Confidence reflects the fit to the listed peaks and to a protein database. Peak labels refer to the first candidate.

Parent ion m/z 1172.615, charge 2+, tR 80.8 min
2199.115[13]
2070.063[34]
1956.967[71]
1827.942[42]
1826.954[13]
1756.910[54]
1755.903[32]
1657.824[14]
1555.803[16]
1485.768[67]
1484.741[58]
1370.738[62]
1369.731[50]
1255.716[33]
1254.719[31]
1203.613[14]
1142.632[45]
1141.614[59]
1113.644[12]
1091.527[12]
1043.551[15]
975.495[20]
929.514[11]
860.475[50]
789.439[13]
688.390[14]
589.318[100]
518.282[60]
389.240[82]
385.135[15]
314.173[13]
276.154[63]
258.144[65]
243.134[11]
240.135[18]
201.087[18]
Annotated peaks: 276.154 y2, 389.240 y3, 518.282 y4, 589.318 y5, 688.390 y6, 789.439 y7, 860.475 y8, 975.495 y9, 1203.613 y11, 1141.614 b10, 1254.719 b11, 1369.731 b12, 1484.741 b13, 1555.803 b14, 1755.903 b16, 1826.954 b17, 258.144 y2-H2O, 201.087 internal-AE, 243.134 internal-EL, 314.173 internal-AEL, 1255.716 b11 isotope, 1370.738 b12 isotope, 1756.910 b16 isotope
Assignment: VLDTLRETNVLDDATVAELEK (prob. 55%); else VLETLRDTNVLDDATVAELEK (prob. 35%)
Another sequence also explains some of the peaks.

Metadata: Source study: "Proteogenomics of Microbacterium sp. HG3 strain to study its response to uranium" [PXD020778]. Derived from Microbacterium sp. Sample details: strain: HG3. The digestion used trypsin. Source instrument: Q Exactive HF.